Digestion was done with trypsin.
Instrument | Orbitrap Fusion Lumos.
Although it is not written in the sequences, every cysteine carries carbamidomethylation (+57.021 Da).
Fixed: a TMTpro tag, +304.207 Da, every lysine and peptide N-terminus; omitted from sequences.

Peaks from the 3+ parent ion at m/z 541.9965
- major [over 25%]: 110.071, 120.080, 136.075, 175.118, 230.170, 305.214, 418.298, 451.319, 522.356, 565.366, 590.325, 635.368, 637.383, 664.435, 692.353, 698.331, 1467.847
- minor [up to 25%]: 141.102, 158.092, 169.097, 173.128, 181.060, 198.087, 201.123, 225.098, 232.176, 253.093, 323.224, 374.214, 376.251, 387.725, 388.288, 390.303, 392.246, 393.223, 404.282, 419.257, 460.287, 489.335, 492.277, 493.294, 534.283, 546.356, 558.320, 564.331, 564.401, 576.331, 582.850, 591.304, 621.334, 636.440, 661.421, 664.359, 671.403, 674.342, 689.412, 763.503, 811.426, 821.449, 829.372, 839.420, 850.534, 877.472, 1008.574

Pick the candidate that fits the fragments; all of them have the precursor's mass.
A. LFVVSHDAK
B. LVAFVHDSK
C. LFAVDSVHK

A (LFVVSHDAK). b and y ion matches: 9 for A, 2 for B and 3 for C.

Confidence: near certain
Peak annotations:
110.071: immonium H
120.080: immonium F
305.214: whole tag
387.725: y4++
390.303: a1+
418.298: b1+
451.319: y1+
522.356: y2+
565.366: b2+
636.440: a3+
637.383: y3+
664.435: b3+
763.503: b4+
850.534: b5+